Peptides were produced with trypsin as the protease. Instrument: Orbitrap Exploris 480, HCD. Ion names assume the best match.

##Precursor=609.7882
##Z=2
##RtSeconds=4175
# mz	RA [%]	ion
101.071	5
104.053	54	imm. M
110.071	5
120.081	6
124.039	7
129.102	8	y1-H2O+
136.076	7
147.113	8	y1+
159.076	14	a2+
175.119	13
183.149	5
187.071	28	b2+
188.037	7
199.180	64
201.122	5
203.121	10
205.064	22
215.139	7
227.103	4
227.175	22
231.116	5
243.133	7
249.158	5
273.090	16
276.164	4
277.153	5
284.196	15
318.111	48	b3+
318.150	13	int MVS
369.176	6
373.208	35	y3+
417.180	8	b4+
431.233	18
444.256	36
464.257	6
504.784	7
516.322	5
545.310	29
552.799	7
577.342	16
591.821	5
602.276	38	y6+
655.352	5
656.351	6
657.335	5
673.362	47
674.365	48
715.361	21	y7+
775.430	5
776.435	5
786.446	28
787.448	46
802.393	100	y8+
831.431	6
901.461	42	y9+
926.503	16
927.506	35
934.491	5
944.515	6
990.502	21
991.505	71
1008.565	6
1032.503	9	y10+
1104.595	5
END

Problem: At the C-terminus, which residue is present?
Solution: Lysine, symbol K.

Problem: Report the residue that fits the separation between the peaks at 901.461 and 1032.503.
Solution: That is a gap of 131.042, so it matches methionine (M) (residue mass 131.040).

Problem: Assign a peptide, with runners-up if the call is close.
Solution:
* DAMVSLGGDPEK (prob. 99%)
Likely also present: LLGM(+15.99)IQTPATR, charge 2, m/z 608.84; its peaks: y1+ 175.119, b2+ 227.175, y2+ 276.164, b3+ 284.196, b4+ 431.233, y4+ 444.256, y6+ 673.362, y7+ 786.446, y9+ 990.502